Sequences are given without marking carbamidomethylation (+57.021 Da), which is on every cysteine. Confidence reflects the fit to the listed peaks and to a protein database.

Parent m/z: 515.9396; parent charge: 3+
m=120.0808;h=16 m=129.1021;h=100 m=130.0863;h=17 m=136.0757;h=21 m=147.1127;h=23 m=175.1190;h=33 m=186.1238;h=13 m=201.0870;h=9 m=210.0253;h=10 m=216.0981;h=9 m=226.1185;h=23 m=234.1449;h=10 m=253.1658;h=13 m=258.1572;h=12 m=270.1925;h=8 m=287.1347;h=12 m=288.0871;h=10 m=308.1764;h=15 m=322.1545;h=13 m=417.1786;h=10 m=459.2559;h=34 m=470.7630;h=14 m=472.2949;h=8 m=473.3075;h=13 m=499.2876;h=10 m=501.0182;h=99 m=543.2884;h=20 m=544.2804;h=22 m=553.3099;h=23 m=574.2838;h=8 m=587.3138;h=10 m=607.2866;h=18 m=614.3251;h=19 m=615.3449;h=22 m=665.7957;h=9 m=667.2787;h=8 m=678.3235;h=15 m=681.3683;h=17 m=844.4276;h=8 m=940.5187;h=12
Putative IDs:
1. IRPADQYKDPQSK (prob. 99%)
Formula: C67H108N20O22 | Precursor error: +1.5 ppm | Matched intensity: 44% | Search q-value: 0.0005 | Protein: Unconventional myosin-VI (MYO6, Q9UM54) | Protein positions: 1185-1197 | Species: Homo sapiens | Measured neutral mass: 1544.797 Da
Assignments: 129.1021 = y1-H2O+ | 130.0863 = y1-NH3+ | 136.0757 = Imm-Y | 147.1127 = y1+ | 175.1190 = b3-H2O++ | 234.1449 = y2+ | 253.1658 = b2-NH3+ | 270.1925 = b2+ | 459.2559 = y4+ | 544.2804 = b9++ | 553.3099 = b5+ | 574.2838 = y5+ | 681.3683 = b6+ | 844.4276 = b7+

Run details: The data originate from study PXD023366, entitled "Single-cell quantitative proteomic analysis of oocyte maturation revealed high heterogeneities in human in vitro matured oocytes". Taxon: Homo sapiens. Sample conditions: material: oocyte (single cell); time: metaphase II; treatment: in vitro maturation. Digest: trypsin. The fragmentation method was HCD, and the measurements were made on Q Exactive HF.